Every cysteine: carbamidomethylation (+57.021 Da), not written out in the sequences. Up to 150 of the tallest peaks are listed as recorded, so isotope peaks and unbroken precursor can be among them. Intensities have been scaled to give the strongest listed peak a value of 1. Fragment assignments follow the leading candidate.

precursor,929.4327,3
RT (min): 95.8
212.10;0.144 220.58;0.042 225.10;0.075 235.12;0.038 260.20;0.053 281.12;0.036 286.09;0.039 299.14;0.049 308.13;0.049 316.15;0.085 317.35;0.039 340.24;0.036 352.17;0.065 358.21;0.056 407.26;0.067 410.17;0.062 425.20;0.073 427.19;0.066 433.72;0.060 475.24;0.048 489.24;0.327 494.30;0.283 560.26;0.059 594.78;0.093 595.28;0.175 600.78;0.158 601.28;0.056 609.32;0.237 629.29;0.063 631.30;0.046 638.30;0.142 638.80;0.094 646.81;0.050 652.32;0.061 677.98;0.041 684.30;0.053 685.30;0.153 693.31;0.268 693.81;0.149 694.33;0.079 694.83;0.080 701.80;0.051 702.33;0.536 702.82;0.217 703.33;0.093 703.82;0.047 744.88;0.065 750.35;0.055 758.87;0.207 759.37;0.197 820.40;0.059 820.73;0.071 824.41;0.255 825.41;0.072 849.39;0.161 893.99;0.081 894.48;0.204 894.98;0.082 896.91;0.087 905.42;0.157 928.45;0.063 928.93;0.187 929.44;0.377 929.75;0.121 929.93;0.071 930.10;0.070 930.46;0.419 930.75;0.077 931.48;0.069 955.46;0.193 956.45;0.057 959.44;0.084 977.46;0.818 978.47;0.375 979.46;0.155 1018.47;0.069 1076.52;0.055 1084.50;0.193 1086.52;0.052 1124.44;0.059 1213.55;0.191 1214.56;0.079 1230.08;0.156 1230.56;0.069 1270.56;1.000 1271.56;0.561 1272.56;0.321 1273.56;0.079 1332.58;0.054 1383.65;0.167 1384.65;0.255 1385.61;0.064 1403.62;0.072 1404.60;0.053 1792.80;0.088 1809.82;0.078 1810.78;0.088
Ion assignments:
| m/z | ion |
|---|---|
| 260.20 | y2 |
| 407.26 | y3 |
| 494.30 | y4 |
| 609.32 | y5 |
| 824.41 | y7 |
| 955.46 | y8 |
| 1084.50 | y9 |
| 1213.55 | y10 |
| 1270.56 | y11 |
| 1383.65 | y12 |
| 1809.82 | y16 |
| 905.42 | y16 2+ |
| 225.10 | b2 |
| 212.10 | b4 2+ |
| 560.26 | b5 |
| 631.30 | b6 |
| 316.15 | b6 2+ |
| 702.33 | b7 |
| 849.39 | b8 |
| 425.20 | b8 2+ |
| 977.46 | b9 |
| 489.24 | b9 2+ |
| 594.78 | b11 2+ |
| 638.30 | b12 2+ |
| 1403.62 | b13 |
| 758.87 | b14 2+ |
| 1792.80 | y16-NH3 |
| 896.91 | y16-NH3 2+ |
| 308.13 | b3-H2O |
| 959.44 | b9-H2O |
| 629.29 | b12-H2O 2+ |
| 1385.61 | b13-H2O |
| 693.31 | b13-H2O 2+ |
| 750.35 | b14-NH3 2+ |
| 235.12 | PH internal |
| 281.12 | PNS-H2O internal |
| 299.14 | PNS internal |
| 427.19 | QPNS internal |
| 652.32 | PHAAFQ internal |
| 638.80 | b12 2+ isotope |
| 693.81 | b13-H2O 2+ isotope |
| 703.33 | b7 isotope |
| 759.37 | b14 2+ isotope |
| 825.41 | y7 isotope |
| 978.47 | b9 isotope |
| 979.46 | b9 2nd isotope |
| 1214.56 | y10 isotope |
| 1271.56 | y11 isotope |
| 1272.56 | y11 2nd isotope |
| 1273.56 | y11 3rd isotope |
| 1384.65 | y12 isotope |
Best candidate: HSTPHAAFQPNSQIGEEMSQN(deam)SFIK
Match confidence: 0.95
Runners-up: none
Modifications: deamidation on N21
Theoretical neutral mass: 2785.2766 Da
Error: -0.1 ppm
Backbone bonds with an ion: 19 of 24
Protein: Apoptotic chromatin condensation inducer in the nucleus (ACIN1, Q9UKV3)
Position in protein: 114-138
Species: Homo sapiens
Order not fixed by the main ion series: H1-S2, T3-P4, P10-N11, S19-Q20, I24-K25

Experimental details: The sample was prepared from Homo sapiens. Sample conditions: strain: K562; treatment: none (nuclear proteome); extract: nuclear extract, FASP digest; method: label-free, SAX fractionation; fraction: SAX pH 5. Protease for the digest: trypsin. Note that fragmentation was by HCD.